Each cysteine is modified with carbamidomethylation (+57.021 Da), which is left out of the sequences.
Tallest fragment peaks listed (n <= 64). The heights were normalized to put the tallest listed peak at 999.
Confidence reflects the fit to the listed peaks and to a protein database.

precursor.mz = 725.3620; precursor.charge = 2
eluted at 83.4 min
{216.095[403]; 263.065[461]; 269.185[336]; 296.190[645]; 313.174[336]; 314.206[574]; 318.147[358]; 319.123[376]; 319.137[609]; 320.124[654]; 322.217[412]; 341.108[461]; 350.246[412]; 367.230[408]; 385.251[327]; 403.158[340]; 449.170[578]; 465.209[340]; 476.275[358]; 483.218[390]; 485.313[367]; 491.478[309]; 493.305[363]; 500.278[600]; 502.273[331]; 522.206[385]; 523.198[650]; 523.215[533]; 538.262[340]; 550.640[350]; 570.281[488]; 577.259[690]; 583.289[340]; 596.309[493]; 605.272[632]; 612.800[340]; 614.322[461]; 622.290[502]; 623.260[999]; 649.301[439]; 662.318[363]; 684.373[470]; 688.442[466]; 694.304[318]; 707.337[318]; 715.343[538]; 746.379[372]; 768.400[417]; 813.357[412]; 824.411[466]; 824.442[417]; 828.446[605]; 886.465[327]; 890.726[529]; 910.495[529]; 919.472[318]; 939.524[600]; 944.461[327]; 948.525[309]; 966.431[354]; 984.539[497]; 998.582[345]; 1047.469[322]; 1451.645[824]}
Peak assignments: b3 314.206, y3 319.123, b4-H2O 367.230, b4 385.251, y4-NH3 449.170, y5 523.215, y6 622.290, b8 828.446, b9-NH3 910.495, y9 966.431, b10 984.539, y10-H2O 1047.469
Call: LSLAVENTVGFGNE
ID confidence: high
Molecular formula: C63H100N16O23
Theoretical neutral mass: 1448.7147 Da
Explained intensity: 19%
Cleavages seen: 7 of 13
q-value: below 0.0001
Taxon: Schizosaccharomyces pombe
Observed mass: 1448.709 Da

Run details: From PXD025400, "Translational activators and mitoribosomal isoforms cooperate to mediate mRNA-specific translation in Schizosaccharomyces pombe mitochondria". Organism(s): Schizosaccharomyces pombe 927. The sample: material: mitochondria; extract: anti-cMyc immunoprecipitate. enzyme=trypsin. Tandem mass spectra were obtained on timsTOF Pro.